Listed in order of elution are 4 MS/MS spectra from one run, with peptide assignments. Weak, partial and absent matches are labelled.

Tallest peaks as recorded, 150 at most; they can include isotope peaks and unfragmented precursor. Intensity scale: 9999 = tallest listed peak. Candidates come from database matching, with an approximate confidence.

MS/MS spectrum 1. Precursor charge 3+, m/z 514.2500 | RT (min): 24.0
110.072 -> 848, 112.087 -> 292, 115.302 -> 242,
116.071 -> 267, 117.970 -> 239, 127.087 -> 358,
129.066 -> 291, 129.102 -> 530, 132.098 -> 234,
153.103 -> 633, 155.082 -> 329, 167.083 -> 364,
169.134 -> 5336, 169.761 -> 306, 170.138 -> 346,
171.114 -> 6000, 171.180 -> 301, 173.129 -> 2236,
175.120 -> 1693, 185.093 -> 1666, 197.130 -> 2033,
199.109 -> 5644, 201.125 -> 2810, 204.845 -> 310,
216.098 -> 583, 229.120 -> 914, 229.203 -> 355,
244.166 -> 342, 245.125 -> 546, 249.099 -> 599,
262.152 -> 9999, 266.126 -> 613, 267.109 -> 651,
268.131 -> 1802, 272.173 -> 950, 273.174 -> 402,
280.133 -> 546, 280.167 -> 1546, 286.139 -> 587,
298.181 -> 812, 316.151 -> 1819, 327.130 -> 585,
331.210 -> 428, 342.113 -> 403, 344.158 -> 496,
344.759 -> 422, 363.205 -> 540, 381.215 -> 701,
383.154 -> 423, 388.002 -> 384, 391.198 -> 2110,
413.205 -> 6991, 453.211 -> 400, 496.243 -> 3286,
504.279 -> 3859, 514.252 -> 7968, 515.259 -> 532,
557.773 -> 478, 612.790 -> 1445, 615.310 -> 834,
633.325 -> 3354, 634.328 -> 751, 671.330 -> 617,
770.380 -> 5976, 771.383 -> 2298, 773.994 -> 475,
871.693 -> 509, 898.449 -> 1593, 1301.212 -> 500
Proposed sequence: TPVESQQHEIESR as its M+1 isotope, probability 45%; TPVESQ[Deamidated]QHEIESR, probability 40%
Deamidation and a 13C precursor both add about 1 Da.
Neutral mass: 1539.728 Da (M+1 peak)
Peak annotations (first sequence): 110.072 [H immonium] | 112.087 [R-NH3 immonium] | 169.134 [internal PV-CO] | 170.138 [internal PV-CO 13C] | 171.114 [a2+] | 175.120 [y1+] | 197.130 [internal PV] | 199.109 [b2+] | 201.125 [internal VE-CO] | 216.098 [internal SQ] | 229.120 [internal VE] | 245.125 [y2-NH3+] | 249.099 [internal HE-H2O] | 262.152 [y2+] | 266.126 [internal QH] | 267.109 [internal HE] | 280.167 [b3-H2O+] | 298.181 [b3+] | 316.151 [internal VES] | 344.158 [internal SQQ] | 391.198 [y3+] | 413.205 [internal PVES] | 496.243 [b5-H2O+] | 504.279 [y4+] | 612.790 [y10-H2O++] | 615.310 [y5-H2O+] | 633.325 [y5+] | 634.328 [y5+ 13C] | 671.330 [y11++] | 770.380 [b7+] | 771.383 [b7+ 13C] | 898.449 [y7+]

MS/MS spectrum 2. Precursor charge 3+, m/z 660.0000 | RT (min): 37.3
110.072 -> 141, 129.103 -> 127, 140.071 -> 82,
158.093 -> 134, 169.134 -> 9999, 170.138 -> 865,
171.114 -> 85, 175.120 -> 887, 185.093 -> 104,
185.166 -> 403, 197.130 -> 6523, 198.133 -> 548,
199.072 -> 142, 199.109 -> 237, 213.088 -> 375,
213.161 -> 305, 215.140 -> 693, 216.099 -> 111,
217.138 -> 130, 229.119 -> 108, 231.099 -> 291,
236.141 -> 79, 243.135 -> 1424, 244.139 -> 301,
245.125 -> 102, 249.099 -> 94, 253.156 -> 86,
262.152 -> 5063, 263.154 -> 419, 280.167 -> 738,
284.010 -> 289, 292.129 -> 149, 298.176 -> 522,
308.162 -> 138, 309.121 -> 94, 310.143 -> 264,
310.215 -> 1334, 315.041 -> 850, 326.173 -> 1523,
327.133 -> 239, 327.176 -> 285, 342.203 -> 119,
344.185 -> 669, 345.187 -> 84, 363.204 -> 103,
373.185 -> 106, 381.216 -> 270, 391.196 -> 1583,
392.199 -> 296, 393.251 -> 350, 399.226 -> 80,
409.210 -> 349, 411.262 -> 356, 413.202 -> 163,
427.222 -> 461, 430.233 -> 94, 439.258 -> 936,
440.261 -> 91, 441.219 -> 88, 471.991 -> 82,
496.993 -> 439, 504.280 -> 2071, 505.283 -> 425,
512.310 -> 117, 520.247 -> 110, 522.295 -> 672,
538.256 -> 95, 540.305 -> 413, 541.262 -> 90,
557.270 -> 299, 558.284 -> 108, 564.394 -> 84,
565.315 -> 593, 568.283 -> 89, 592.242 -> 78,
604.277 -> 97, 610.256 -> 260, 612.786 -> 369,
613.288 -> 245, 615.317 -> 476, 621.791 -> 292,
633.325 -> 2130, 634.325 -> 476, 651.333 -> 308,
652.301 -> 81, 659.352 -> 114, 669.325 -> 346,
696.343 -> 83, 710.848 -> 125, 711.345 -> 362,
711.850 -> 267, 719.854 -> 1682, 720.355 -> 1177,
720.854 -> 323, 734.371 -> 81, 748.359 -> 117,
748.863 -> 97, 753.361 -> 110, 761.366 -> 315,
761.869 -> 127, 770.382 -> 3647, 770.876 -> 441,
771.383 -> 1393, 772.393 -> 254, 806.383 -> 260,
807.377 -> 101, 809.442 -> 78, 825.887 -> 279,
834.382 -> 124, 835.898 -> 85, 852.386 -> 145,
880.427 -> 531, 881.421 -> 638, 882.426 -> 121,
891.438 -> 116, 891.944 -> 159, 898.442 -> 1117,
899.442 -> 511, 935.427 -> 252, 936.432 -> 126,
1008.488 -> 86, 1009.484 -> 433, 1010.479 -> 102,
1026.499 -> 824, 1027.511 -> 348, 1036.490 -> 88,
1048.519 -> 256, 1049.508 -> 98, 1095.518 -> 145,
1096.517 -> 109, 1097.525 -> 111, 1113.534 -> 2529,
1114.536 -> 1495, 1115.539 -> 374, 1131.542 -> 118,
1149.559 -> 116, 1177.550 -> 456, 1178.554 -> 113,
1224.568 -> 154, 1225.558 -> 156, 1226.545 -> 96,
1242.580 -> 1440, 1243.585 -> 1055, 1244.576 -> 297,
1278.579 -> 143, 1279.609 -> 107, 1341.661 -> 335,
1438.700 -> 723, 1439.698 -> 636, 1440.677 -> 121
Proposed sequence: PVLETPVESQQHEIESR, probability 90%
Precursor mass error: -1.1 ppm; Neutral mass: 1976.978 Da; Stretches of unproven order: P1-V2, P6-V7
Peak annotations: 110.072 [H immonium] | 158.093 [y1-NH3+] | 169.134 [a2+] | 170.138 [a2+ 13C] | 171.114 [internal TP-CO] | 175.120 [y1+] | 185.166 [internal VL-CO] | 197.130 [b2+] | 198.133 [b2+ 13C] | 199.109 [internal TP] | 213.088 [internal ET-H2O] | 213.161 [internal VL] | 215.140 [internal LE-CO] | 216.099 [internal SQ] | 229.119 [internal VE] | 231.099 [internal ET] | 243.135 [internal LE] | 244.139 [internal LE 13C] | 245.125 [y2-NH3+] | 262.152 [y2+] | 263.154 [y2+ 13C] | 280.167 [internal TPV-H2O] | 298.176 [internal TPV] | 308.162 [y5-H2O++] | 310.215 [b3+] | 326.173 [internal PVE] | 327.176 [internal PVE 13C] | 342.203 [internal VLE] | 344.185 [internal LET] | 345.187 [internal LET 13C] | 373.185 [y3-H2O+] | 391.196 [y3+] | 392.199 [y3+ 13C] | 411.262 [a4+] | 427.222 [internal ETPV] | 439.258 [b4+] | 440.261 [b4+ 13C] | 504.280 [y4+] | 505.283 [y4+ 13C] | 512.310 [a5+] | 522.295 [b5-H2O+] | 540.305 [b5+] | 541.262 [internal PVESQ] | 557.270 [y9++] | 612.786 [y10-H2O++] | 613.288 [y10-H2O++ 13C] | 615.317 [y5-H2O+] | 621.791 [y10++] | 633.325 [y5+] | 634.325 [y5+ 13C] | 669.325 [internal PVESQQ] | 710.848 [y12-H2O++] | 711.345 [y12-NH3++] | 711.850 [y12-NH3++ 13C] | 719.854 [y12++] | 720.355 [y12++ 13C] | 720.854 [y12++ 13C2] | 753.361 [y6-NH3+] | 761.366 [y13-H2O++] | 761.869 [y13-H2O++ 13C] | 770.382 [y6+] | 771.383 [y6+ 13C] | 772.393 [y6+ 13C2] | 825.887 [y14-H2O++] | 880.427 [y7-H2O+] | 881.421 [y7-NH3+] | 882.426 [y7-NH3+ 13C] | 891.438 [y15++] | 891.944 [y15++ 13C] | 898.442 [y7+] | 899.442 [y7+ 13C] | 1008.488 [y8-H2O+] | 1009.484 [y8-NH3+] | 1010.479 [y8-NH3+ 13C] | 1026.499 [y8+] | 1027.511 [y8+ 13C] | 1095.518 [y9-H2O+] | 1096.517 [y9-H2O+ 13C] | 1097.525 [y9-H2O+ 13C2] | 1113.534 [y9+] | 1114.536 [y9+ 13C] | 1115.539 [y9+ 13C2] | 1224.568 [y10-H2O+] | 1225.558 [y10-NH3+] | 1242.580 [y10+] | 1243.585 [y10+ 13C] | 1438.700 [y12+] | 1439.698 [y12+ 13C]

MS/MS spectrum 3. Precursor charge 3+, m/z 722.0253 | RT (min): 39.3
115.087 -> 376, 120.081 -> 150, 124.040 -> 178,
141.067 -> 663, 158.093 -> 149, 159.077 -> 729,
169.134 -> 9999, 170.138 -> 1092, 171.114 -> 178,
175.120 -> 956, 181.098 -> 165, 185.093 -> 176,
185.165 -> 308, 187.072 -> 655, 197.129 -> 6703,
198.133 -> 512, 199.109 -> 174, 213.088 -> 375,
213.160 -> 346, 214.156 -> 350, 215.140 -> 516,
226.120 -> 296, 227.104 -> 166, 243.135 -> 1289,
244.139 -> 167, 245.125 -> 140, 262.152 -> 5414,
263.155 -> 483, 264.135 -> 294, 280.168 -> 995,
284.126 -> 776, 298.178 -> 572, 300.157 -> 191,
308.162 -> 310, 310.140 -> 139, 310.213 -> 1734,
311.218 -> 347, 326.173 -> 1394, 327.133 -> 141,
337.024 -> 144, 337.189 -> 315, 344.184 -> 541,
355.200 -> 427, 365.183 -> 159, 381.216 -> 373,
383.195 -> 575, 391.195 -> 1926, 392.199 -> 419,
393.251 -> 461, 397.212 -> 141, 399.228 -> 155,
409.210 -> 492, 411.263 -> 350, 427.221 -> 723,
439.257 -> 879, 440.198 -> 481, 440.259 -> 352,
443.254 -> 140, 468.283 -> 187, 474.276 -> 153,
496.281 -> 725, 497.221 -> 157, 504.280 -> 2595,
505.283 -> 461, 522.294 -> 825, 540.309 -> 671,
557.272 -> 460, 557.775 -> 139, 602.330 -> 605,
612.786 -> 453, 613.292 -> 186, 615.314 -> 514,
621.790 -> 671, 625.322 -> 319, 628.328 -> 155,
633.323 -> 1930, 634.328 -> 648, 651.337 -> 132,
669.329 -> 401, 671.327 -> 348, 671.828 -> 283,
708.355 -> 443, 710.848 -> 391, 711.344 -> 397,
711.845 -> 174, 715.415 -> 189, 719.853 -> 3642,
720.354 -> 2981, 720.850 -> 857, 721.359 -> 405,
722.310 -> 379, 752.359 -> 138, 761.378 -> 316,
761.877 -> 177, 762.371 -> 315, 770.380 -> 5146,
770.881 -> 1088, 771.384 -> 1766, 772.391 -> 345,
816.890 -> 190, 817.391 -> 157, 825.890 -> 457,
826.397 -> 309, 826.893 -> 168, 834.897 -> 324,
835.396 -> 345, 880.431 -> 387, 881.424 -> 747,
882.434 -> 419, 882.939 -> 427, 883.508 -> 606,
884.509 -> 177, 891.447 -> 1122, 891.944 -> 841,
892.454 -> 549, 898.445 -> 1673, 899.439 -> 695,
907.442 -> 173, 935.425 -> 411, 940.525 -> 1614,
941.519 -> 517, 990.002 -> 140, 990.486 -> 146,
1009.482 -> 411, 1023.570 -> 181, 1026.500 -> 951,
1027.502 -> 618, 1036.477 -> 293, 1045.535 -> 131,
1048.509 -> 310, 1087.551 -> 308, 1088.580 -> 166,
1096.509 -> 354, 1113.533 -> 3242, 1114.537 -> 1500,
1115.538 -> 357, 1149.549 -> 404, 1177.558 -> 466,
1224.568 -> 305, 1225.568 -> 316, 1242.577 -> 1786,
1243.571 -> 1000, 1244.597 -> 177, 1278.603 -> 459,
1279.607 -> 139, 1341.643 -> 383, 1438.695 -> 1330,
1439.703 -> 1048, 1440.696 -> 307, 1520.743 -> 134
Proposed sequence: GEPVLETPVESQQHEIESR, probability 99%
Precursor mass error: +4.5 ppm; Neutral mass: 2163.054 Da; Stretches of unproven order: G1-E2
Peak annotations: 158.093 [y1-NH3+] | 159.077 [a2+] | 169.134 [internal PV-CO] | 170.138 [internal PV-CO 13C] | 171.114 [internal TP-CO] | 175.120 [y1+] | 181.098 [internal TP-H2O] | 185.165 [internal VL-CO] | 187.072 [b2+] | 197.129 [internal PV] | 198.133 [internal PV 13C] | 199.109 [internal TP] | 213.160 [internal VL] | 215.140 [internal LE-CO] | 227.104 [internal EP] | 243.135 [internal LE] | 244.139 [y2-H2O+] | 245.125 [y2-NH3+] | 262.152 [y2+] | 263.155 [y2+ 13C] | 280.168 [internal TPV-H2O] | 284.126 [b3+] | 298.178 [internal TPV] | 308.162 [y5-H2O++] | 310.213 [internal PVL] | 311.218 [internal PVL 13C] | 326.173 [internal EPV] | 344.184 [internal LET] | 355.200 [a4+] | 365.183 [b4-H2O+] | 383.195 [b4+] | 391.195 [y3+] | 392.199 [y3+ 13C] | 427.221 [internal ETPV] | 439.257 [internal EPVL] | 440.259 [internal EPVL 13C] | 443.254 [internal VLET] | 468.283 [a5+] | 496.281 [b5+] | 504.280 [y4+] | 505.283 [y4+ 13C] | 540.309 [internal PVLET] | 557.272 [y9++] | 557.775 [y9++ 13C] | 612.786 [y10-H2O++] | 613.292 [y10-H2O++ 13C] | 615.314 [y5-H2O+] | 621.790 [y10++] | 625.322 [b6+] | 633.323 [y5+] | 634.328 [y5+ 13C] | 671.327 [y11++] | 671.828 [y11++ 13C] | 708.355 [b7-H2O+] | 710.848 [y12-H2O++] | 711.344 [y12-NH3++] | 711.845 [y12-NH3++ 13C] | 719.853 [y12++] | 720.354 [y12++ 13C] | 720.850 [y12++ 13C2] | 721.359 [y12++ 13C3] | 761.378 [y13-H2O++] | 761.877 [y13-H2O++ 13C] | 770.380 [y6+] | 771.384 [y6+ 13C] | 772.391 [y6+ 13C2] | 825.890 [y14-H2O++] | 826.397 [y14-H2O++ 13C] | 826.893 [y14-H2O++ 13C2] | 834.897 [y14++] | 835.396 [y14++ 13C] | 880.431 [y7-H2O+] | 891.447 [y15++] | 891.944 [y15++ 13C] | 898.445 [y7+] | 1009.482 [y8-NH3+] | 1026.500 [y8+] | 1027.502 [y8+ 13C] | 1096.509 [y9-NH3+] | 1113.533 [y9+] | 1114.537 [y9+ 13C] | 1115.538 [y9+ 13C2] | 1224.568 [y10-H2O+] | 1225.568 [y10-H2O+ 13C] | 1242.577 [y10+] | 1243.571 [y10+ 13C] | 1341.643 [y11+] | 1438.695 [y12+] | 1439.703 [y12+ 13C] | 1440.696 [y12+ 13C2]

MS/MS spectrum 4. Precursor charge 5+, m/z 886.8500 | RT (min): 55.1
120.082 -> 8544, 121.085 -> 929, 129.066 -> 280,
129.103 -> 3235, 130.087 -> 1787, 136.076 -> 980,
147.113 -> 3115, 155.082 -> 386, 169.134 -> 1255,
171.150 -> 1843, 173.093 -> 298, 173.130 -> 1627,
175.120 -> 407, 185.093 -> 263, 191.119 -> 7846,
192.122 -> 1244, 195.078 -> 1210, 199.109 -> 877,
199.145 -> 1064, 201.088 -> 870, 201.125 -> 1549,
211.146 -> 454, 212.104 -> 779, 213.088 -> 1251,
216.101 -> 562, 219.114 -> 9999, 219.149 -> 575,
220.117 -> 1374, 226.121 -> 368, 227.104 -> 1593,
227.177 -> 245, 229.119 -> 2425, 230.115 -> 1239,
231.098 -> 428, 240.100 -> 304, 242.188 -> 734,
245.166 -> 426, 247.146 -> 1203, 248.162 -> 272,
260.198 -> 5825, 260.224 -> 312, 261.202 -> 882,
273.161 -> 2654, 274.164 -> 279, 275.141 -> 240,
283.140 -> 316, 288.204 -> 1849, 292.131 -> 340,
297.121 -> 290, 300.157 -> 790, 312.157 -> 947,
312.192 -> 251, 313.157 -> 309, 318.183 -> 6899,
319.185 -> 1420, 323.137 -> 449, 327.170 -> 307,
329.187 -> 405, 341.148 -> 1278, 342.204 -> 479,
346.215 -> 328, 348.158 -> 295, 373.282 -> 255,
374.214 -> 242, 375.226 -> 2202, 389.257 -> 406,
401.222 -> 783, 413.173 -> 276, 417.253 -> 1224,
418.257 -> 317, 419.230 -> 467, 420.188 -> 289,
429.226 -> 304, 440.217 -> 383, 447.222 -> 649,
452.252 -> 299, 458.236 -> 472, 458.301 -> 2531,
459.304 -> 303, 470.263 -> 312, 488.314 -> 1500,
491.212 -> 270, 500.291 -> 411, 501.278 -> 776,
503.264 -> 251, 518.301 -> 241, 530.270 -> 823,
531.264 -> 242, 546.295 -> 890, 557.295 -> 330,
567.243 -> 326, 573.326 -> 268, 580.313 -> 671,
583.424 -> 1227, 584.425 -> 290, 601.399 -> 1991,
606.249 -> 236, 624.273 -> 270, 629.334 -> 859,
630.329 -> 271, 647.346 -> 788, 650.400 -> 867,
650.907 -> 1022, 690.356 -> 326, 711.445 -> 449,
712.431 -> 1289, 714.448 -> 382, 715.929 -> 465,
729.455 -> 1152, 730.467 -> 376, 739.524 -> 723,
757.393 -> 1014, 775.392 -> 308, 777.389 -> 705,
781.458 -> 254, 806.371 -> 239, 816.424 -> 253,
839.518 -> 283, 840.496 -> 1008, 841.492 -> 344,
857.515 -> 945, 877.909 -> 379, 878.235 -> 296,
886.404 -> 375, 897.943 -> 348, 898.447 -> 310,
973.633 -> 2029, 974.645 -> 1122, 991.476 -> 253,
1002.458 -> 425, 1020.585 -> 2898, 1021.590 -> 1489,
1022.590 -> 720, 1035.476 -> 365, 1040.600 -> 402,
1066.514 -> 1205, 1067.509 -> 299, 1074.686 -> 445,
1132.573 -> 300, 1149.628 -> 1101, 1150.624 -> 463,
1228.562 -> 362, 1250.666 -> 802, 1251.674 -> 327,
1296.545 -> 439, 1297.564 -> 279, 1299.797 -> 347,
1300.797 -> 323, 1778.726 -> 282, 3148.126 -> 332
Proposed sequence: [Acetyl]-QLSQIQAQISALEEQLQQIRAETEC[Carbamidomethyl]QNTEYQQLLDIK, probability 90%
Precursor mass error: +1.5 ppm; Neutral mass: 4429.214 Da; Stretches of unproven order: Q1-N27
Peak annotations: 129.103 [y1-H2O+] | 130.087 [y1-NH3+] | 136.076 [Y immonium] | 147.113 [y1+] | 242.188 [y2-H2O+] | 260.198 [y2+] | 261.202 [y2+ 13C] | 329.187 [internal LSQ] | 342.204 [internal LLD] | 375.226 [y3+] | 420.188 [internal YQQ] | 458.236 [internal RAET] | 470.263 [internal QLLD] | 488.314 [y4+] | 601.399 [y5+] | 711.445 [y6-H2O+] | 712.431 [y6-NH3+] | 729.455 [y6+] | 839.518 [y7-H2O+] | 840.496 [y7-NH3+] | 857.515 [y7+] | 1020.585 [y8+] | 1021.590 [y8+ 13C] | 1022.590 [y8+ 13C2] | 1149.628 [y9+] | 1150.624 [y9+ 13C] | 1250.666 [y10+] | 1251.674 [y10+ 13C]

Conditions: The sample material stems from Homo sapiens. The data were collected using HCD fragmentation.